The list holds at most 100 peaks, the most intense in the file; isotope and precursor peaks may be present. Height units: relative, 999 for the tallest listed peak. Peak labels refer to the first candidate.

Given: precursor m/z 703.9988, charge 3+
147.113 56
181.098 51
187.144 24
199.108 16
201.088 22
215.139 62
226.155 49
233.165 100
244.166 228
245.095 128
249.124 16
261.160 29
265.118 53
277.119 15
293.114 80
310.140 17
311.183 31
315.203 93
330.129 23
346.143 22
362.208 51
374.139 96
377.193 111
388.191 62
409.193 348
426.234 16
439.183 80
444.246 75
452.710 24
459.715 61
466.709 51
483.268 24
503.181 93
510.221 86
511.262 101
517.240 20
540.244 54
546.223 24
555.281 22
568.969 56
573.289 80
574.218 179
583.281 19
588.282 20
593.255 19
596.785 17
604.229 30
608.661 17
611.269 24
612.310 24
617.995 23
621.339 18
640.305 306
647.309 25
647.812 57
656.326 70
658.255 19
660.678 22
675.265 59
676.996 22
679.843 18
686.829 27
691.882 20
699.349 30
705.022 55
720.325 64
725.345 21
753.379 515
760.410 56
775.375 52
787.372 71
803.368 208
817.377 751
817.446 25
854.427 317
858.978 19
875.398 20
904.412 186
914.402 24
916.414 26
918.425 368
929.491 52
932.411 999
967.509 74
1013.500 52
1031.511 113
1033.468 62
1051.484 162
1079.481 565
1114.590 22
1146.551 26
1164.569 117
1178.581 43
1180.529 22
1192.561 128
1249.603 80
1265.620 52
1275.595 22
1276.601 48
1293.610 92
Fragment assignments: y1 +K at 147.11, y2 +P at 244.17, y3 +A at 315.20, y4 +E at 444.25, y5 +E at 573.29, y6 +M(ox) at 720.33, y7 +P at 817.38, y7++ at 409.19, y8 +T at 918.43, y8++ at 459.72, y9 +L at 1031.51, y10 +F at 1178.58, b3 +GPR at 311.18, b5 +AE at 511.26, b6 +E at 640.31, b7 +Y at 803.37, b8 +E at 932.41, b8++ at 466.71, b9 +F at 1079.48, b9++ at 540.24, b10 +L at 1192.56, b10++ at 596.79, b11 +T at 1293.61, b11++ at 647.31, y2-H2O at 226.16, y4-H2O at 426.23, y5-H2O at 555.28, y6-CH4SO at 656.33, y7-CH4SO at 753.38, y7-CH4SO++ at 377.19, y8-CH4SO at 854.43, y9-CH4SO at 967.51, y9-H2O at 1013.50, b8-H2O at 914.40, b11-H2O at 1275.60, b12-H2O++ at 686.83, a5 at 483.27, a6 at 612.31, a7 at 775.38, a8 at 904.41, a9 at 1051.48, a10 at 1164.57, a11 at 1265.62, int. TP-H2O at 181.10, int. LT-CO at 187.14, int. TP at 199.11, int. AE at 201.09, int. LT at 215.14, int. FL-CO at 233.17, int. PM(ox) at 245.10, int. EF-CO at 249.12, int. FL at 261.16, int. EY-CO at 265.12, int. EF at 277.12, int. EY at 293.11, int. AEE at 330.13, int. TPM(ox) at 346.14, int. FLT at 362.21, int. PM(ox)E at 374.14, int. PM(ox)EE at 503.18, int. PM(ox)EEA at 574.22, int. PRAEE at 583.28
Candidate peptides:
* GPRAEEYEFLTPM(ox)EEAPK | 99%
Backbone bonds with an ion: 14 of 17
Species: Mus musculus
Observed mass: 2108.975 Da

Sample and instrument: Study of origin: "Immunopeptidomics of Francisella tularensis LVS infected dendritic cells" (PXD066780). Keep in mind that nobody digested this sample with a protease before measuring it. The peptides were measured on Q Exactive.